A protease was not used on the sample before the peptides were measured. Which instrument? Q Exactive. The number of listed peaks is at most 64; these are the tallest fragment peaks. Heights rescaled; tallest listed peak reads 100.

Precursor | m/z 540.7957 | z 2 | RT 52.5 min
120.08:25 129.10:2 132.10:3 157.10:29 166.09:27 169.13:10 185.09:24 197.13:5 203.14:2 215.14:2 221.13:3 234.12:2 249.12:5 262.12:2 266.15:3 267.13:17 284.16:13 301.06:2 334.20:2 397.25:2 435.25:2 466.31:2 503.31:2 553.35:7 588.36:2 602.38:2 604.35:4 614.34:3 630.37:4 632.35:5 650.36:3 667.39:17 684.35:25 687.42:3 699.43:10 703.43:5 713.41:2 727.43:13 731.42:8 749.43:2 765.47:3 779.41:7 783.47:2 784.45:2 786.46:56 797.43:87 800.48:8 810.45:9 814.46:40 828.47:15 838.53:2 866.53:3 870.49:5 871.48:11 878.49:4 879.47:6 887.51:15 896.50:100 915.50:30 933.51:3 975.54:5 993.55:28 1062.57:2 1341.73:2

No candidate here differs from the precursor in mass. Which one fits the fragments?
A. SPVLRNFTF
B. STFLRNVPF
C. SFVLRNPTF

Answer: A
Matched b and y fragment ions: 14 for A, 4 for B and 5 for C.

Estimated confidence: 99%
Peaks accounted for: a2+ = 157.10; y1+ = 166.09; int PV-CO = 169.13; b2+ = 185.09; int PV = 197.13; int NF-CO = 234.12; y2-H2O+ = 249.12; int NF = 262.12; b3-H2O+ = 266.15; y2+ = 267.13; b3+ = 284.16; b6++ = 334.20; b4+ = 397.25; int PVLR = 466.31; b5+ = 553.35; b6-NH3+ = 650.36; b6+ = 667.39; y5+ = 684.35; int PVLRNF = 727.43; y6-H2O+ = 779.41; a7+ = 786.46; y6+ = 797.43; b7+ = 814.46; y7-H2O+ = 878.49; y7-NH3+ = 879.47; a8+ = 887.51; y7+ = 896.50; b8+ = 915.50; y8-H2O+ = 975.54; y8+ = 993.55